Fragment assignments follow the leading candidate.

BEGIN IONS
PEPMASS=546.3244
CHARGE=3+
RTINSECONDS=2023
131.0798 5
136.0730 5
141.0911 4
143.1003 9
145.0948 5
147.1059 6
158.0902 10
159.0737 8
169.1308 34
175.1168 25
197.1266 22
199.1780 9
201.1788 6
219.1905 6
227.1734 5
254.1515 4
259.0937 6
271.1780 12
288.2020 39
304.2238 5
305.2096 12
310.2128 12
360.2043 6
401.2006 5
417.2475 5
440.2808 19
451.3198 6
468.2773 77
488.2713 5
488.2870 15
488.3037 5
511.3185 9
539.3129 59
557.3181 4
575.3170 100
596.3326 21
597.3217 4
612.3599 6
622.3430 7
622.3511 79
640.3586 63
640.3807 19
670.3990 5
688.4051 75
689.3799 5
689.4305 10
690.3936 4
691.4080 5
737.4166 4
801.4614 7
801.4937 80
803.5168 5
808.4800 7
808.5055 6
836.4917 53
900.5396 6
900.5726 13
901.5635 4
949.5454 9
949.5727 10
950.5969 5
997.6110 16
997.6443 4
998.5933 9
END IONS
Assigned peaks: 175.1168 -> y(1), 288.2020 -> y(2), 417.2475 -> y(3), 488.2870 -> y(4), 575.3170 -> y(5), 688.4051 -> y(6), 801.4937 -> y(7), 900.5396 -> y(8), 997.6110 -> y(9), 468.2773 -> b(1), 539.3129 -> b(2), 640.3586 -> b(3), 737.4166 -> b(4), 836.4917 -> b(5), 949.5727 -> b(6), 158.0902 -> y(1)-NH3, 271.1780 -> y(2)-NH3, 670.3990 -> y(6)-H2O, 622.3511 -> b(3)-H2O, 440.2808 -> a(1), 511.3185 -> a(2), 612.3599 -> a(3), 310.2128 -> int(PVL), 136.0730 -> immonium Y
Top hit: [iTRAQ8plex]-YATPVLLSAEIR, probability 99%
PTMs: an iTRAQ 8-plex tag on the N-terminus
Intensity explained: 71%
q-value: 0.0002
Protein match: Uncharacterized protein (Ahy_A07g037359, A0A445CIH8)
Protein's organism: Arachis hypogaea

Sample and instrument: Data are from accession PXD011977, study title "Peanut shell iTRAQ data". The sample was sourced from Arachis hypogaea. Recorded for this sample: run type: fraction series; material: shell; extract: high-pH reversed-phase peptide fraction; itraq channels: mixed treatment conditions. For digestion, trypsin was used. Data were collected on TripleTOF 5600.